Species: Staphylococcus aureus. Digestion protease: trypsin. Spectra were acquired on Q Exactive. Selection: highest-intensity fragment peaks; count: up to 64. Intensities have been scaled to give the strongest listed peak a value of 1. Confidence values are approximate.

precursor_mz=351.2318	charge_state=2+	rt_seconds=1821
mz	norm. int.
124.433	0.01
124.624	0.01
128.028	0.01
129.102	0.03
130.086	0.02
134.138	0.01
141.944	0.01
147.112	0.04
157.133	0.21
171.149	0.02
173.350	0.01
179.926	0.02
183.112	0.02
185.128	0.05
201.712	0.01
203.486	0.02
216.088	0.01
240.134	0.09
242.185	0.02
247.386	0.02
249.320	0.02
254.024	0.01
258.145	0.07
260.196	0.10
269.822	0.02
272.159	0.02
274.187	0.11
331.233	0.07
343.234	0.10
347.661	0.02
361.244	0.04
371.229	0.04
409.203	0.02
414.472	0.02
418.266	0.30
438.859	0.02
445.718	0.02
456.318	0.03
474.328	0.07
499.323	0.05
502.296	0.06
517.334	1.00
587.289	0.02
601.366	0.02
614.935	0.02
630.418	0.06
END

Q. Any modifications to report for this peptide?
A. Nope.

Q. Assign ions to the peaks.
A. 129.102 y1-H2O, 130.086 y1-NH3, 147.112 y1, 157.133 a2, 185.128 b2, 240.134 int(VSA-H2O), 242.185 y2-H2O, 258.145 int(VSA), 260.196 y2, 272.159 int(SAL), 331.233 y3, 343.234 a4, 371.229 b4, 418.266 y4, 499.323 y5-H2O, 517.334 y5, 630.418 y6

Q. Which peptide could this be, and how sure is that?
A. ALVSALK (confidence 99%)